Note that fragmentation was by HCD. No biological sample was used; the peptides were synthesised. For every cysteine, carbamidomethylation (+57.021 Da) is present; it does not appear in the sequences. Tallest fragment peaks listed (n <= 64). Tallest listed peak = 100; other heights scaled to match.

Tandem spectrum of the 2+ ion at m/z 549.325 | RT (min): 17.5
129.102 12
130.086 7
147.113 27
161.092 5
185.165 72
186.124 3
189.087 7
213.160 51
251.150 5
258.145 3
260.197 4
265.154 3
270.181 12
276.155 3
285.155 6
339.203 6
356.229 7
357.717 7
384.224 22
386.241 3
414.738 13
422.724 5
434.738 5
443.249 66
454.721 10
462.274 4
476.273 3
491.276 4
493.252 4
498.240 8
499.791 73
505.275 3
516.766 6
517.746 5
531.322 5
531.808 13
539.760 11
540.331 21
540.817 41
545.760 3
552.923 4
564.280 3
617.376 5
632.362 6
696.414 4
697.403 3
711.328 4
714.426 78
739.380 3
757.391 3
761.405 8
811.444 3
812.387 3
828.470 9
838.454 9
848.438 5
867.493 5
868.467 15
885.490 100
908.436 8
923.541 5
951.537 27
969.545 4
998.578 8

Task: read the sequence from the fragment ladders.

Precursor: m/z 549.325; charge: 2+; neutral mass: 1096.635 Da.

We read the y series from the C-terminus, starting from water plus a proton (19.018):
y1 147.113: +128.095 = K
y2 260.197: +113.084 = L/I
y? 617.376: +357.179 = a gap of unknown composition
y? 714.426: +97.050 = P
y? 828.470: +114.044 = N
y? 885.490: +57.020 = G
y? 998.578: +113.088 = L/I
Last y -> MH+ (whole peptide): 99.06 = V

From the N-terminus, the b series, with one proton (1.007) as its origin:
b2 213.160: +212.153 = possibly L/I + V
b3 270.181: +57.021 = G
b4 384.224: +114.043 = N
b? 838.454: +454.230 = a gap of unknown composition
b? 951.537: +113.083 = L/I
Subtract the last b ion from the whole peptide (MH+, less water): 128.10 = K

From these steps alone: VLGNP(357.179 Da)LK. Any L could be I.

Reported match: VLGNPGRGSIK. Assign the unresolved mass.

357.179 = GRGS (calculated 357.176)
Whole peptide: calculated 1096.635 Da, measured 1096.635.

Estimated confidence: 0.99
Interpreted peaks: 147.113 = y1 | 260.197 = y2 | 617.376 = y6 | 714.426 = y7 | 357.717 = y7++ | 828.470 = y8 | 414.738 = y8++ | 885.490 = y9 | 443.249 = y9++ | 998.578 = y10 | 499.791 = y10++ | 213.160 = b2 | 270.181 = b3 | 384.224 = b4 | 838.454 = b9 | 951.537 = b10 | 476.273 = b10++ | 129.102 = y1-H2O | 130.086 = y1-NH3 | 386.241 = y4-H2O | 696.414 = y7-H2O | 697.403 = y7-NH3 | 811.444 = y8-NH3 | 868.467 = y9-NH3 | 434.738 = y9-NH3++ | 491.276 = y10-NH3++ | 185.165 = a2 | 356.229 = a4 | 923.541 = a10 | 540.817 = precursor-NH3++ | 258.145 = internal GSI | 285.155 = internal LGN